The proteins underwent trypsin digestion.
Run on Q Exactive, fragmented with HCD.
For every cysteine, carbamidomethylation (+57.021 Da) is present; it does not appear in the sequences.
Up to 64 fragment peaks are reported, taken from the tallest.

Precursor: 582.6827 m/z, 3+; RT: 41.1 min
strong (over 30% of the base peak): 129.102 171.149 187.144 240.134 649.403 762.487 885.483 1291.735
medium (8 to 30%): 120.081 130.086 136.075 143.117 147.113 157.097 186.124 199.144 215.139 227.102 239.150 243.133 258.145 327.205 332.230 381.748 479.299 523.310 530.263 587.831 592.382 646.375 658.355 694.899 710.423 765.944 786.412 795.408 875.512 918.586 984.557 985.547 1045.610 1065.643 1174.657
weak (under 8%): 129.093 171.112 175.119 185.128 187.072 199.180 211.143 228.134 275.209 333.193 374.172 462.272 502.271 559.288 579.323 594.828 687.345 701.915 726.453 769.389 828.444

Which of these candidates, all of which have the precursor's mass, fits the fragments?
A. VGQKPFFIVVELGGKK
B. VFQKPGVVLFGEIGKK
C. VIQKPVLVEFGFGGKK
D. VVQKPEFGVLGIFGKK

Answer: D, VVQKPEFGVLGIFGKK. Matched b and y ions stand at 4 for A, 3 for B, 3 for C and 17 for D.

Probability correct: 99%
Assigned peaks: 120.081 imm(F), 129.102 y1-H2O, 130.086 y1-NH3, 143.117 internal-LG-CO, 147.113 y1, 157.097 internal-GV, 171.112 internal-LG, 171.149 a2, 186.124 internal-GK, 199.144 b2, 227.102 internal-PE, 228.134 internal-VQ, 275.209 y2, 327.205 b3, 332.230 y3, 333.193 internal-FGK, 374.172 internal-PEF, 381.748 y7 2+, 462.272 y4-NH3, 479.299 y4, 530.263 internal-PEFGV, 592.382 y5, 646.375 y12 2+, 649.403 y6, 701.915 y13-NH3 2+, 710.423 y13 2+, 762.487 y7, 765.944 y14-NH3 2+, 885.483 b8, 918.586 y9, 984.557 b9, 1065.643 y10, 1291.735 y12